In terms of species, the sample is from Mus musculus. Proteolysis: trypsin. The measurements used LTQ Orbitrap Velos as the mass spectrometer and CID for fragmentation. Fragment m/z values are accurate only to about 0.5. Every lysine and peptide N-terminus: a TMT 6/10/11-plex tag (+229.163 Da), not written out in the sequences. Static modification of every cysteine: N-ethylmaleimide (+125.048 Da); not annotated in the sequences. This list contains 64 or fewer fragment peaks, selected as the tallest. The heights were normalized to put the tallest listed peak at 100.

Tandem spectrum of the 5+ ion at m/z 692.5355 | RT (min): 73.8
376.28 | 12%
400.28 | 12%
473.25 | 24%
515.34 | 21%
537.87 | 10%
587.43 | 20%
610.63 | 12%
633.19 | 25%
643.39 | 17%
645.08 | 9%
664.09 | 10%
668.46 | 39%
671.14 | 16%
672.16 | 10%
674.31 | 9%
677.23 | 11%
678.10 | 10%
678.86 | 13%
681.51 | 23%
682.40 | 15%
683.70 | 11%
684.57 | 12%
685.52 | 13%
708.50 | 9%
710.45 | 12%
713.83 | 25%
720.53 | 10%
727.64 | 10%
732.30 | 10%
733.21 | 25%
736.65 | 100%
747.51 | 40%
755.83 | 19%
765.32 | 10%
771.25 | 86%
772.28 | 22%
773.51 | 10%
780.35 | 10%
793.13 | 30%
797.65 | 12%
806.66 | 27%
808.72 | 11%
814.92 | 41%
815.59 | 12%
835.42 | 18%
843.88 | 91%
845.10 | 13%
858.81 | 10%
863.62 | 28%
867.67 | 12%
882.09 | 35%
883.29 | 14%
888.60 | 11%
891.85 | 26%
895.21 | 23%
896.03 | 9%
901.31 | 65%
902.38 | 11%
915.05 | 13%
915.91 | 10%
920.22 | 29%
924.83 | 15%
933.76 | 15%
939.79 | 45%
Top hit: VADQDGDSMATREELTAFLHPEEFPHMR
Reliability: 0.98
Modified residues: only the fixed ones
Chemical formula: C146[13C]4H229N40[15N]O49S2
Monoisotopic mass: 3457.6234 Da
Precursor error: +5.1 ppm
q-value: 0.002
Neutral mass: 3457.641 Da
Stretches of unproven order: V1-A2, G6-D7, T11-R28
Peaks accounted for:
376.28 | 12% n/a
400.28 | 12% b2
473.25 | 24% n/a
515.34 | 21% b3
537.87 | 10% n/a
587.43 | 20% n/a
610.63 | 12% n/a
633.19 | 25% n/a
643.39 | 17% b4
645.08 | 9% n/a
664.09 | 10% n/a
668.46 | 39% n/a
671.14 | 16% n/a
672.16 | 10% n/a
674.31 | 9% n/a
677.23 | 11% n/a
678.10 | 10% n/a
678.86 | 13% n/a
681.51 | 23% n/a
682.40 | 15% n/a
683.70 | 11% n/a
684.57 | 12% n/a
685.52 | 13% n/a
708.50 | 9% n/a
710.45 | 12% n/a
713.83 | 25% n/a
720.53 | 10% n/a
727.64 | 10% n/a
732.30 | 10% n/a
733.21 | 25% n/a
736.65 | 100% n/a
747.51 | 40% y18+++
755.83 | 19% n/a
765.32 | 10% n/a
771.25 | 86% y19+++
772.28 | 22% n/a
773.51 | 10% n/a
780.35 | 10% n/a
793.13 | 30% n/a
797.65 | 12% n/a
806.66 | 27% n/a
808.72 | 11% n/a
814.92 | 41% y20+++
815.59 | 12% n/a
835.42 | 18% n/a
843.88 | 91% y21+++
845.10 | 13% n/a
858.81 | 10% n/a
863.62 | 28% n/a
867.67 | 12% n/a
882.09 | 35% b22+++ or y22+++
883.29 | 14% n/a
888.60 | 11% n/a
891.85 | 26% n/a
895.21 | 23% n/a
896.03 | 9% n/a
901.31 | 65% y23+++
902.38 | 11% n/a
915.05 | 13% n/a
915.91 | 10% n/a
920.22 | 29% n/a
924.83 | 15% n/a
933.76 | 15% n/a
939.79 | 45% y24+++